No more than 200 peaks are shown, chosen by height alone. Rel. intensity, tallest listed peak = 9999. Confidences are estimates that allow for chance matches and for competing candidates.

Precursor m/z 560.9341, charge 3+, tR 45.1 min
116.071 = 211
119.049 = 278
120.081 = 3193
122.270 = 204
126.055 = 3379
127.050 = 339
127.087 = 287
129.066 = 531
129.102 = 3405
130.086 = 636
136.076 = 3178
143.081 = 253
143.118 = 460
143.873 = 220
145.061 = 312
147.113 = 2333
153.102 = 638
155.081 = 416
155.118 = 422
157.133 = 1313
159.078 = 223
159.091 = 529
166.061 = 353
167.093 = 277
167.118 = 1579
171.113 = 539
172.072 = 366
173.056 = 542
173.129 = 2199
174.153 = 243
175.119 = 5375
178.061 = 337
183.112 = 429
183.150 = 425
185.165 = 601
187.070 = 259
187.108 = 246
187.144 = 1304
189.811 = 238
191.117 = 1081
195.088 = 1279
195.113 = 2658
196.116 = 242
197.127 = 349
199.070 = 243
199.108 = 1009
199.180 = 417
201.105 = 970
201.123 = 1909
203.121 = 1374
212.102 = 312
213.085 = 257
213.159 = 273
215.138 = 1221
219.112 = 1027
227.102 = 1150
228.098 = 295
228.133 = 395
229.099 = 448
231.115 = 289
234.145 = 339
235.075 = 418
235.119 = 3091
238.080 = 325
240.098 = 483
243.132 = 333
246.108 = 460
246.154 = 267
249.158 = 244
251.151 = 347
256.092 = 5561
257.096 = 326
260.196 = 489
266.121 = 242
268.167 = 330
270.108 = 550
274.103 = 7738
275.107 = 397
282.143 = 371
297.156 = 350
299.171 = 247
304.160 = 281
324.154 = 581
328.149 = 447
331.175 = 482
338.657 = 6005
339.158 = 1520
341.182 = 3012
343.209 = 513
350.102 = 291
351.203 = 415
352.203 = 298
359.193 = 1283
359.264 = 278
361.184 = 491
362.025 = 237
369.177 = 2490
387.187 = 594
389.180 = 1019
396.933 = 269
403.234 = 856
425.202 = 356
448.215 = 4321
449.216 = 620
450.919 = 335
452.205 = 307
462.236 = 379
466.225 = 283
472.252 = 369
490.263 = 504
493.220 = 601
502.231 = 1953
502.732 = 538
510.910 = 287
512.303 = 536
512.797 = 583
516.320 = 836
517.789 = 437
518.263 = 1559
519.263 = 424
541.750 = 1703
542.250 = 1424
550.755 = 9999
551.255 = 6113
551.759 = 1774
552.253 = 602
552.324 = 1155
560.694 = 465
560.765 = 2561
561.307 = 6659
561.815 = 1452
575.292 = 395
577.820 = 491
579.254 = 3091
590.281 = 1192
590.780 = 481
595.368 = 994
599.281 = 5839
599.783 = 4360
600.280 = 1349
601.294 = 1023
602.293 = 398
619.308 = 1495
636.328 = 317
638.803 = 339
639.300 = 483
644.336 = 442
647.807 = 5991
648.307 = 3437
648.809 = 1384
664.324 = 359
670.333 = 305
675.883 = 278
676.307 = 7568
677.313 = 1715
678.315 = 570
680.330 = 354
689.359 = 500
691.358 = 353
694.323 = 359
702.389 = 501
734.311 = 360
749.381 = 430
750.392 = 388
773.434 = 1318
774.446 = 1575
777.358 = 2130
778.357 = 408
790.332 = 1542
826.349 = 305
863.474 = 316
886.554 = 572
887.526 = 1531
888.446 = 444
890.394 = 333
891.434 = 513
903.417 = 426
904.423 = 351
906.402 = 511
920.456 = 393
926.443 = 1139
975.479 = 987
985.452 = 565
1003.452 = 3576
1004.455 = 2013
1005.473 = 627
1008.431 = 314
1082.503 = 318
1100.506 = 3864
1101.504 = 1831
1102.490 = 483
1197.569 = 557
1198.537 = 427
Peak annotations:
mz,ion
175.119,y1 +R
361.184,y3 +AD
448.215,y4 +S
579.254,y5 +M
676.307,y6 +P
338.657,y6++
777.358,y7 +T
389.180,y7++
906.402,y8 +E
1003.452,y9 +P
502.231,y9++
1100.506,y10 +P
550.755,y10++
1197.569,y11 +P
599.281,y11++
647.807,y12++ +P
173.056,b2 +GD
274.103,b3 +T
387.187,b4 +L
985.452,y9-H2O
493.220,y9-H2O++
1082.503,y10-H2O
541.750,y10-H2O++
590.281,y11-H2O++
638.803,y12-H2O++
639.300,y12-NH3++
256.092,b3-H2O
369.177,b4-H2O
466.225,b5-H2O
145.061,a2
246.108,a3
359.193,a4
159.078,internal SA
167.118,internal PP-CO
171.113,internal TP-CO
187.070,internal AD
187.144,internal TL-CO
195.113,internal PP
197.127,internal TL-H2O
199.108,internal TP
201.105,internal PM-CO
215.138,internal TL
227.102,internal PE
229.099,internal PM
324.154,internal PPE
328.149,internal PET
425.202,internal PPET
518.263,internal PPPPE
619.308,internal PPPPET
196.116,internal PP iso1
257.096,b3-H2O iso1
275.107,b3 iso1
339.158,y6++ iso1
449.216,y4 iso1
502.732,y9++ iso1
519.263,internal PPPPE iso1
542.250,y10-H2O++ iso1
551.255,y10++ iso1
551.759,y10++ iso2
590.780,y11-H2O++ iso1
599.783,y11++ iso1
600.280,y11++ iso2
648.307,y12++ iso1
648.809,y12++ iso2
677.313,y6 iso1
678.315,y6 iso2
778.357,y7 iso1
1004.455,y9 iso1
1101.504,y10 iso1
Ranked matches:
1) GDTLPPPPETPMSADR: 0.99
PTMs: none
Monoisotopic mass: 1679.7825 Da
Precursor error: -1.2 ppm
Share of listed intensity explained: 59%
Backbone bonds with an ion: 13 of 15
Protein: Photosynthetic apparatus regulatory protein RegA (Pden_2781, A1B5S1)
Measured neutral mass: 1679.780 Da

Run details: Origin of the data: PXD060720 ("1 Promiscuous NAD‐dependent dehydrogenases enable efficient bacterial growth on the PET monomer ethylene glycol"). Sample origin: Paracoccus denitrificans SD1. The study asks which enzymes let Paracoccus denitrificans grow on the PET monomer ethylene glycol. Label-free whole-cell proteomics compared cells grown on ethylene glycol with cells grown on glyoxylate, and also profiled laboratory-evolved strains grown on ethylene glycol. The sample: material: cells. Protease: trypsin. Mass spectrometer Orbitrap Exploris 480, fragmentation HCD.